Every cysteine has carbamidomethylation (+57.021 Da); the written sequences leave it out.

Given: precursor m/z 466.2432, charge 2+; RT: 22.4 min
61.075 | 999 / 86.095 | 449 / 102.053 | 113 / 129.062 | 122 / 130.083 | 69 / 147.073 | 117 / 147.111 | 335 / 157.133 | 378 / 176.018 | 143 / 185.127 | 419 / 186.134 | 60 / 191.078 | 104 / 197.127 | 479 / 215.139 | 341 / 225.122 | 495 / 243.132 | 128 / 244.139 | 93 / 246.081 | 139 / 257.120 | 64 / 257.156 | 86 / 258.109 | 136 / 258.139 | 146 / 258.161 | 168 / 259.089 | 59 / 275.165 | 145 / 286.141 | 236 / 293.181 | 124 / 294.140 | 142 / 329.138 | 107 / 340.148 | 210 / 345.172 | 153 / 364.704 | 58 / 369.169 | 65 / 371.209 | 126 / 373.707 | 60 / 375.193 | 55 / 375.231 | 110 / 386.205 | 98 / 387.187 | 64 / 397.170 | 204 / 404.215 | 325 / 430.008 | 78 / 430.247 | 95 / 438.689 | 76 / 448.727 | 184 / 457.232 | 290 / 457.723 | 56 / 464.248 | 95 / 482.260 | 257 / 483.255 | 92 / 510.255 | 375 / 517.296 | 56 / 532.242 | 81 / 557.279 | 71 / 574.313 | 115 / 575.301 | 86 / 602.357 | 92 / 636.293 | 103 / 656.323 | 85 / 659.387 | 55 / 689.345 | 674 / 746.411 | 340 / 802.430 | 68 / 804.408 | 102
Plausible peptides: {"ELDGLEQK": 0.99}
Modified residues: none | Calculated monoisotopic mass: 930.4658 Da | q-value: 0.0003 | Protein: argininosuccinate synthase (L484_002180, W9S1K2) | Location: 568-575 | Measured neutral mass: 930.472 Da | Order not shown by the fragments: none
Peak labels:
689.345 y6
225.122 b2-H2O
86.095 imm(L/I)
510.255 b5-H2O
215.139 a2
147.111 y1
404.215 y3
457.232 precursor-H2O^2
286.141 internal LDG
340.148 b3-H2O
397.170 b4-H2O
345.172 y6^2
258.139 y2-NH3
275.165 y2
243.132 b2
574.313 y5
102.053 a1
386.205 y3-H2O
130.083 y1-NH3
802.430 y7
387.187 y3-NH3
517.296 y4
457.723 precursor-NH3^2

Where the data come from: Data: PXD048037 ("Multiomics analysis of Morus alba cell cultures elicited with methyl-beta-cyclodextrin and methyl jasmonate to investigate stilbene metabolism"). The specimen is from Morus alba. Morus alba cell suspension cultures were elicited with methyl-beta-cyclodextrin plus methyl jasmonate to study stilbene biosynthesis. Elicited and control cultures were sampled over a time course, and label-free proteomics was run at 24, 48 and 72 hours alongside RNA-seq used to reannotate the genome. Experimental condition: material: suspension culture cells; extract: total protein, phenol extraction, tryptic digest; time: 48 h. Peptides were produced with trypsin as the protease. Fragmentation: CID; instrument: 6550 iFunnel Q-TOF LC/MS.